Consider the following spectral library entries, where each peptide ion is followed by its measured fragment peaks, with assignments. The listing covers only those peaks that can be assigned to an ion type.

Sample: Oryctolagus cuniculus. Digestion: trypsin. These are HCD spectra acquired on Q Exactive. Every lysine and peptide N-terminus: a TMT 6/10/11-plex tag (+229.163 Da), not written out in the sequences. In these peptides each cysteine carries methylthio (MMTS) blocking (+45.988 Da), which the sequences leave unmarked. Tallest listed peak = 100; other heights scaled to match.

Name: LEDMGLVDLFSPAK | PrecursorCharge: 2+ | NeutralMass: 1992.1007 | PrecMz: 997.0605
No.	m/z	intensité	attribution
1	120.081	7	imm(F)
2	230.170	100	intact tag
3	315.259	16	a1
4	343.254	19	b1
5	376.275	43	y1
6	385.208	2	internal GLVD
7	417.180	2	internal DMGL
8	444.302	8	a2
9	447.313	6	y2
10	472.296	21	b2
11	544.323	3	y8-H2O^2
12	544.365	73	y3
13	587.323	60	b3
14	613.387	3	y4-H2O
15	631.397	41	y4
16	690.370	3	a4
17	718.364	14	b4
18	775.386	32	b5
19	778.466	15	y5
20	860.475	16	a6
21	888.469	33	b6
22	891.549	19	y6
23	959.541	4	a7
24	987.539	16	b7
25	1006.574	14	y7
26	1084.551	3	b8-H2O
27	1102.565	51	b8
28	1105.643	7	y8
29	1187.652	3	a9
30	1215.647	19	b9
31	1218.727	2	y9
32	1275.744	5	y10
33	1334.713	2	a10
34	1362.716	13	b10
35	1406.780	5	y11
36	1421.746	3	a11
37	1431.729	4	b11-H2O
38	1449.736	5	b11
39	1521.815	2	y12
$$$$
Confidence: firm, 99%